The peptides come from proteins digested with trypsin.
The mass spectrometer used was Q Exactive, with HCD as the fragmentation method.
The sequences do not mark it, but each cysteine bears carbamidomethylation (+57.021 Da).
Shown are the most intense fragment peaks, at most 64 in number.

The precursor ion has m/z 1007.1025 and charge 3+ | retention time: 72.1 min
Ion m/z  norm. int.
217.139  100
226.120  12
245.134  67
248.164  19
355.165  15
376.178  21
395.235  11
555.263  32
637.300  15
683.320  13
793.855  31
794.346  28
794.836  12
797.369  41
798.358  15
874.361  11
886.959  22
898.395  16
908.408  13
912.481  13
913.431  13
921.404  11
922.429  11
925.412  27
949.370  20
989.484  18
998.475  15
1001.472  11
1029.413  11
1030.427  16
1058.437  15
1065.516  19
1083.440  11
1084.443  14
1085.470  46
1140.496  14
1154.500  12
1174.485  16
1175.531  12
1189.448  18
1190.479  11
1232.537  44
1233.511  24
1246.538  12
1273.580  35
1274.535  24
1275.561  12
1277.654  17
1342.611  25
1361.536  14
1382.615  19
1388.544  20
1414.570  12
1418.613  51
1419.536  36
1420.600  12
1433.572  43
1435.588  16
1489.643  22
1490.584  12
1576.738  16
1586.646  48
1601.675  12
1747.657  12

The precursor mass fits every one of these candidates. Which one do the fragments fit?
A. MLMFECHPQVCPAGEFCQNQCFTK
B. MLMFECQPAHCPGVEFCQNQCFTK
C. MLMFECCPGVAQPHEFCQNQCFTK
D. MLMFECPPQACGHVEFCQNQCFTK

A, sequence MLMFECHPQVCPAGEFCQNQCFTK. Matched b and y ions stand at 18 for A, 11 for B, 11 for C and 11 for D.

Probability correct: 0.99
Annotated peaks:
- a2, 217.139
- int(PQ), 226.120
- b2, 245.134
- y2, 248.164
- int(PAGE), 355.165
- b3, 376.178
- y3, 395.235
- y4, 555.263
- y5, 683.320
- y13++, 793.855
- y6, 797.369
- y7-NH3, 908.408
- y7, 925.412
- b7, 949.370
- y8, 1085.470
- b9, 1174.485
- y9, 1232.537
- b10, 1273.580
- y10, 1361.536
- y11, 1418.613
- b11, 1433.572
- y23-H2O++, 1435.588
- y12, 1489.643
- y13, 1586.646
- b13, 1601.675